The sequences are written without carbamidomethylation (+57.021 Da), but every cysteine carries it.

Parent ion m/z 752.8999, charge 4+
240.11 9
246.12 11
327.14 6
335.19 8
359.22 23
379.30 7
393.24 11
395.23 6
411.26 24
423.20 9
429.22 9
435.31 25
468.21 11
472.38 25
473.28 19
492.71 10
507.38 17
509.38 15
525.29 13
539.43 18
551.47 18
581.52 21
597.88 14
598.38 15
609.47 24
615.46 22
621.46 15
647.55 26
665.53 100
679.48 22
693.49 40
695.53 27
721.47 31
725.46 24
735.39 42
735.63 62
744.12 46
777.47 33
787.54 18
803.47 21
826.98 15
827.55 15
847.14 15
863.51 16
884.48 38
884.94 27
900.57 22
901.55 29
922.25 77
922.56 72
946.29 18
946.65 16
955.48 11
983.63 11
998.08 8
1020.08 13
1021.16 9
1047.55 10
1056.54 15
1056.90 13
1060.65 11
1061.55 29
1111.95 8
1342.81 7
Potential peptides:
- VLAQDLVDEATGEVIVAANEALDAEILAR (weak)
Precursor neutral mass: 3007.570 Da
Fragment annotation:
240.11 9 ?
246.12 11 y2
327.14 6 ?
335.19 8 ?
359.22 23 y3
379.30 7 ?
393.24 11 ?
395.23 6 b4-NH3
411.26 24 ?
423.20 9 ?
429.22 9 ?
435.31 25 ?
468.21 11 ?
472.38 25 y4
473.28 19 ?
492.71 10 ?
507.38 17 ?
509.38 15 b5-H2O
525.29 13 ?
539.43 18 ?
551.47 18 ?
581.52 21 ?
597.88 14 ?
598.38 15 ?
609.47 24 ?
615.46 22 ?
621.46 15 ?
647.55 26 ?
665.53 100 ?
679.48 22 ?
693.49 40 ?
695.53 27 ?
721.47 31 ?
725.46 24 ?
735.39 42 ?
735.63 62 ?
744.12 46 ?
777.47 33 b15 2+
787.54 18 y7
803.47 21 ?
826.98 15 b16 2+
827.55 15 ?
847.14 15 ?
863.51 16 ?
884.48 38 ?
884.94 27 ?
900.57 22 y8
901.55 29 ?
922.25 77 ?
922.56 72 ?
946.29 18 ?
946.65 16 ?
955.48 11 b19 2+ or a9
983.63 11 b9
998.08 8 ?
1020.08 13 ?
1021.16 9 ?
1047.55 10 ?
1056.54 15 ?
1056.90 13 ?
1060.65 11 ?
1061.55 29 ?
1111.95 8 b22 2+
1342.81 7 ?

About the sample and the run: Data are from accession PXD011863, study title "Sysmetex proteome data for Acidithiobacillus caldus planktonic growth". The sample originates from Acidithiobacillus caldus. Cells pelleted, proteins acetone-precipitated, urea/thiourea dissolved, reduced, alkylated, digested with LysC and trypsin, STAGE-tip cleanup; nanoUPLC HSS T3 C18, 180 min gradient, LTQ Orbitrap Elite positive mode, CID ion-trap MS/MS. Digestion: trypsin. Spectra from LTQ Orbitrap Elite. Fragment tolerance: 0.5 m/z.